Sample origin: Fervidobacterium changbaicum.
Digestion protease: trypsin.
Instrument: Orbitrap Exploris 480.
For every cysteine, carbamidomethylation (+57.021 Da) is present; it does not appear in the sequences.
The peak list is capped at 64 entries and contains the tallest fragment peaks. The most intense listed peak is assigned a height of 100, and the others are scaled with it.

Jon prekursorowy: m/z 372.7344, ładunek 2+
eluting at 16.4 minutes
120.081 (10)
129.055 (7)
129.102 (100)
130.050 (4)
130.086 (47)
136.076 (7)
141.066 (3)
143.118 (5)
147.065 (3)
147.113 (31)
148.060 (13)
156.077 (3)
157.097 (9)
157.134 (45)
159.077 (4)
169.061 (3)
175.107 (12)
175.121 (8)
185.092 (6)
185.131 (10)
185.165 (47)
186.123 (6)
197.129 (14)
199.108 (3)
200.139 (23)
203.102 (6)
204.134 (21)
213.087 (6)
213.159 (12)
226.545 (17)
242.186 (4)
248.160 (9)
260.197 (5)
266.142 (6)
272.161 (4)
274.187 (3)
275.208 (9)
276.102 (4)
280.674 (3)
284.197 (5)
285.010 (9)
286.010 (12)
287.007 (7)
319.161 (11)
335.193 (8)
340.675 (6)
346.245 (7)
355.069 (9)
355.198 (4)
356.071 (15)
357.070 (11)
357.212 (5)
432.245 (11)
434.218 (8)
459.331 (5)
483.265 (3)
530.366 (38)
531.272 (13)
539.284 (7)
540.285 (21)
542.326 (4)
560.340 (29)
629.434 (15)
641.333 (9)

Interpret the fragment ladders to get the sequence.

The precursor's neutral mass is 743.454 Da, given m/z 372.7344 and charge 2+.

y series from the C-terminal end, starting value H2O + H+ (19.018):
y1 147.113: +128.095 = K
y2 204.134: +57.021 = G
y3 319.161: +115.027 = D
y4 432.245: +113.084 = L/I
y5 560.340: +128.095 = K
Beyond the last y ion, up to the whole peptide (MH+): 184.12 = maybe A + L/I; order not shown

So far the sequence reads [184.12 Da]KLDGK, with masses in place of the unread parts. L is written for L/I.

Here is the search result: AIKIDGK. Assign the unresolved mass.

184.12: AI, 184.121 by calculation
The whole peptide comes to 743.454 Da, against 743.454 measured.

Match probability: 98%
Assigned peaks:
ion	m/z
y1	147.11
y2	204.13
y3	319.16
y4	432.25
y5	560.34
y5^2	280.67
b2	185.13
y1-18	129.10
y1-17	130.09
y2-18	186.12
y5-18	542.33
y5-17^2	272.16
a2	157.13
int. KID	357.21